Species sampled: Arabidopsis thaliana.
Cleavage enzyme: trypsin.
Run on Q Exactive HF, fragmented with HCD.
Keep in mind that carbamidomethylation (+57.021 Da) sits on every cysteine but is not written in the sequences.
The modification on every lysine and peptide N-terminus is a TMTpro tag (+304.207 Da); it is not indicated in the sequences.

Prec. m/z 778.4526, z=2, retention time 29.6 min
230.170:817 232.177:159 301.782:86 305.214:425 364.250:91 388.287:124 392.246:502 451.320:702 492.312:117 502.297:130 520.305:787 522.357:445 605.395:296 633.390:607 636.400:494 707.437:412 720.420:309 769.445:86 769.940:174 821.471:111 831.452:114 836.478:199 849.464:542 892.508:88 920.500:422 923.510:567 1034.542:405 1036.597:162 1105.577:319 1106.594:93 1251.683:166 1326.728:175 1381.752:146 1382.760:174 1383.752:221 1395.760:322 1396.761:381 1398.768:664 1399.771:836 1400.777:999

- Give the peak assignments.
  y1: 451.32
y2: 522.36
y3: 636.40
y4: 707.44
y5: 836.48
y6: 923.51
y7: 1036.60
b1: 392.25
b2: 520.31
b3: 633.39
b4: 720.42
b5: 849.46
b6: 920.50
b7: 1034.54
b8: 1105.58
b2-H2O: 502.30
b5-H2O: 831.45
a1: 364.25
a2: 492.31
a3: 605.40
a5: 821.47
a6: 892.51
prec-H2O^2+: 769.45
prec-NH3^2+: 769.94
tag ion: 305.21

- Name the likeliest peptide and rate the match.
  1. SQISEANAK (confidence 0.99)

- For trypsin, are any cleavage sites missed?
  There are none.

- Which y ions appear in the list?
  y1, y2, y3, y4, y5, y6 and y7.

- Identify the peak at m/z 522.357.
  m/z 522.357 is assigned as y2, that is, the last 2 residues (AK), charge 1+.

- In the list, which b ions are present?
  b1, b2, b3, b4, b5, b6, b7 and b8.